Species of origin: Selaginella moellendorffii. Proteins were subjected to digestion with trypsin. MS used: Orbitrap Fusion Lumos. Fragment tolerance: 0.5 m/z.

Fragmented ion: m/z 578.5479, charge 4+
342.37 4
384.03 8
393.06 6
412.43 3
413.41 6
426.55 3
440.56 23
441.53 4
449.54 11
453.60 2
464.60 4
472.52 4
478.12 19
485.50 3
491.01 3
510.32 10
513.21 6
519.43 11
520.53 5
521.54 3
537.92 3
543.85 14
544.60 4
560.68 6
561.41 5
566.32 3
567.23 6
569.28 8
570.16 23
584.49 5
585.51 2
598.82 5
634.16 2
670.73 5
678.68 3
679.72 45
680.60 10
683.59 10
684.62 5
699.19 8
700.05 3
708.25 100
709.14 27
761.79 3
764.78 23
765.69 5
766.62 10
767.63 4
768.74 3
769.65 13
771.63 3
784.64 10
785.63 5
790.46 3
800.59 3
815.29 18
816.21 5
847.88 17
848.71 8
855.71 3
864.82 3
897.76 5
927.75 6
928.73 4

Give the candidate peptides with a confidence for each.
1. KGEVAVVTIGPEHGFGDVDTQR, probability 99%

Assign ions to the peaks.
[(449.54, "b9++"), (478.12, "b10++"), (485.50, "b5"), (510.32, "y14+++"), (519.43, "y4"), (543.85, "y15+++"), (584.49, "b6"), (679.72, "y12++"), (683.59, "b7"), (684.62, "b7 isotope"), (699.19, "y13-H2O++"), (708.25, "y13++"), (764.78, "y14++"), (766.62, "b8-H2O"), (784.64, "b8"), (785.63, "b8 isotope"), (790.46, "y7"), (815.29, "y15++"), (847.88, "b17++"), (897.76, "b9")]

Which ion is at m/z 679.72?
Peak m/z 679.72 -> y12++: the last 12 residues (PEHGFGDVDTQR), charge 2+.

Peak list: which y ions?
y4, y7, y12, y13, y14 and y15.

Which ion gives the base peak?
The signal at m/z 708.25 corresponds to y13++, namely the last 13 residues (GPEHGFGDVDTQR), charge 2+.